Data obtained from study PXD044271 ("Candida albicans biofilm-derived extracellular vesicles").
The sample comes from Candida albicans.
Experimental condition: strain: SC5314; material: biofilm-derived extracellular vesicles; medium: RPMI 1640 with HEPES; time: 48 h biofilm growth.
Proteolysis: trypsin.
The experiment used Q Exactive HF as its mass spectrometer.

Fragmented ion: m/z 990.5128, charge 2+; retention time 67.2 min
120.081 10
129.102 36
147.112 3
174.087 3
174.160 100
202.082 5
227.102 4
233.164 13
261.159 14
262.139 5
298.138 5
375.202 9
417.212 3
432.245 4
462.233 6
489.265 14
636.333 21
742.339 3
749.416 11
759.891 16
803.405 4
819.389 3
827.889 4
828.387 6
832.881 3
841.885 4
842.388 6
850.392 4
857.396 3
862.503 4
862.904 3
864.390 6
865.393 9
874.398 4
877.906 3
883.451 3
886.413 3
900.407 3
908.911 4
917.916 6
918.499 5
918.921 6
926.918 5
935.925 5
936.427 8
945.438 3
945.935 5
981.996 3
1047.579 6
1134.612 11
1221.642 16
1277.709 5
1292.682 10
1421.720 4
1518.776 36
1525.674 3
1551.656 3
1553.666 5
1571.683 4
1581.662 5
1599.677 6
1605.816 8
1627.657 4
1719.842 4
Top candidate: FLNSPEASSGQIIFGGIDK
Reliability: 90%
Elemental formula: C89H138N22O29; Monoisotopic mass: 1979.0000 Da; Mass error: +5.6 ppm; Bonds covered: 15 of 18; Measured neutral mass: 1979.011 Da; Specificity: one end was not made by the enzyme
Peak identities: F immonium (120.081) | y1-H2O (129.102) | y1 (147.112) | NS-CO internal (174.087) | NS internal (202.082) | PE internal (227.102) | a2 (233.164) | b2 (261.159) | y2 (262.139) | PEA internal (298.138) | b3 (375.202) | y4 (432.245) | b4 (462.233) | y5 (489.265) | y6 (636.333) | b7-NH3 (742.339) | y7 (749.416) | y15^2 (759.891) | y16^2 (803.405) | b8-H2O (828.387) | y8 (862.503) | parent-NH3^2 (981.996) | y10 (1047.579) | y11 (1134.612) | y12 (1221.642) | y13 (1292.682) | y14 (1421.720) | y15 (1518.776) | y17 (1719.842)